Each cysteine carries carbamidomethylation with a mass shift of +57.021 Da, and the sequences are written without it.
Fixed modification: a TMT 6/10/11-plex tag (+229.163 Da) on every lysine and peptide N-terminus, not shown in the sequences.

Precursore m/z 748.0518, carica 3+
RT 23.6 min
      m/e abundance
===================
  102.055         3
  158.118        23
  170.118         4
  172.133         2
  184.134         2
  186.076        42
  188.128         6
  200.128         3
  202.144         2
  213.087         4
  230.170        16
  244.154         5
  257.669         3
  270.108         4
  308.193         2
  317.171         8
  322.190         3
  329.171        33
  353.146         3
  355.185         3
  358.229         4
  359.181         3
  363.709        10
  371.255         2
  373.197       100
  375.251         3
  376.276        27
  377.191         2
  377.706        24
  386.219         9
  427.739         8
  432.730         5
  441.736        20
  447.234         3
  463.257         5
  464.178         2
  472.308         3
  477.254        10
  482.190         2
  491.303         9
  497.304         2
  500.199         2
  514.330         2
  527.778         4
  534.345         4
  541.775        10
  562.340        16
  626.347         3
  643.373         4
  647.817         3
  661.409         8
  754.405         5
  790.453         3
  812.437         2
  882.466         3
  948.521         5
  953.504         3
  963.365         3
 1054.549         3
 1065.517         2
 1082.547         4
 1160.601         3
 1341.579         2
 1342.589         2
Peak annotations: {"102.055": "E immonium", "230.170": "tag ion", "257.669": "b(2)^2+", "270.108": "PDG internal", "322.190": "b(3)^2+", "358.229": "b(1)", "376.276": "y(1)", "377.706": "b(4)^2+", "432.730": "b(5)-H2O^2+", "441.736": "b(5)^2+", "477.254": "b(6)^2+", "491.303": "y(2)", "497.304": "b(2)-NH3", "500.199": "PDGTE internal", "514.330": "b(2)", "541.775": "b(7)^2+", "562.340": "y(3)", "626.347": "b(3)-NH3", "643.373": "b(3)", "647.817": "b(9)^2+", "661.409": "y(4)", "754.405": "b(4)", "790.453": "y(5)", "882.466": "b(5)", "948.521": "y(7)", "953.504": "b(6)", "1054.549": "a(7)", "1065.517": "b(7)-NH3", "1082.547": "b(7)", "1160.601": "y(9)"}
Sequence: QREE(-18.01)QAEPDGTEVADK, 90%
Molecular formula: C88[13C]8H154N24[15N]2O35
Monoisotopic mass: 2241.1279 Da
Intensity explained: 40%
Backbone bonds with an ion: 13 of 15
Stretches of unproven order: P8-D9, G10-T11

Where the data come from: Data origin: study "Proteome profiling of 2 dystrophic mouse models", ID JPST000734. The biological source of the sample is Mus musculus. Proteome profiling of tibialis anterior muscle from wild-type C57BL/6 mice and two dystrophin-deficient Duchenne muscular dystrophy models (mdx and mdx52) at three ages, with three mice per group. Each age was analysed as one TMT10 set containing all three genotypes, then fractionated by peptide isoelectric focusing. The sample was digested using trypsin. Fragmentation: HCD; instrument: Q Exactive.